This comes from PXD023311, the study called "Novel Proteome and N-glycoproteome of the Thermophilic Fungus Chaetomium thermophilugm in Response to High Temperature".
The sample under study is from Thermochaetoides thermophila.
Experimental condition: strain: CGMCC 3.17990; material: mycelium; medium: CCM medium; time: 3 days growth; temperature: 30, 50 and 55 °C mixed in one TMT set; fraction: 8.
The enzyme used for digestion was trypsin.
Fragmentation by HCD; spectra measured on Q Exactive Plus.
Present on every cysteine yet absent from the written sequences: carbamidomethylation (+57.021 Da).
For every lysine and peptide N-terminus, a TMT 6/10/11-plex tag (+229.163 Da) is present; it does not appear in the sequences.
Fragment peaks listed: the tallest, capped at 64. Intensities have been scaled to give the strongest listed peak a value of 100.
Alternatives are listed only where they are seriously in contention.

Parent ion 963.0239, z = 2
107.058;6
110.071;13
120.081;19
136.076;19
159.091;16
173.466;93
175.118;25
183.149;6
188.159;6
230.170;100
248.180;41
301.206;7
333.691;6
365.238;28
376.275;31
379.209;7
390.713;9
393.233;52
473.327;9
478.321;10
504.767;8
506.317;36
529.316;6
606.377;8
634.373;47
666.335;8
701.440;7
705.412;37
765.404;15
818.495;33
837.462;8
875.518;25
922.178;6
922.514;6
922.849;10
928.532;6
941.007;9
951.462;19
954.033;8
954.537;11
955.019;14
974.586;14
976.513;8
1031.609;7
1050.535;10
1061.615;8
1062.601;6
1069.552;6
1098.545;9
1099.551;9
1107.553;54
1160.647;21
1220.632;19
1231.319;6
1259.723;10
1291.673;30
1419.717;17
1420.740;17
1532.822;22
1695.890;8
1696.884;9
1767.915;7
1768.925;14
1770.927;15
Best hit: YLQAIGVGEVWTFGR
Estimated probability: 99%
Molecular formula: C88[13C]4H138N21[15N]O23
Monoisotopic mass: 1924.0410 Da
Error: -4.0 ppm
Intensity explained: 61%
Bonds covered: 12 of 14
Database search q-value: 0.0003
Source protein: Histidinol-phosphatase (CTHT_0038850, G0S3U1)
Position in protein: 278-292
Measured neutral mass: 1924.033 Da
Order not shown by the fragments: W11-T12, F13-G14
Fragment ions: F immonium (120.081), Y immonium (136.076), W immonium (159.091), y1 (175.118), tag ion (230.170), a1 (365.238), y3 (379.209), b1 (393.233), a2 (478.321), b2 (506.317), a3 (606.377), b3 (634.373), y5 (666.335), b4 (705.412), y6 (765.404), b5 (818.495), b6 (875.518), y8 (951.462), b7 (974.586), b8 (1031.609), y9 (1050.535), y10 (1107.553), b9 (1160.647), y11 (1220.632), b10 (1259.723), y12 (1291.673), y13 (1419.717), y14 (1532.822)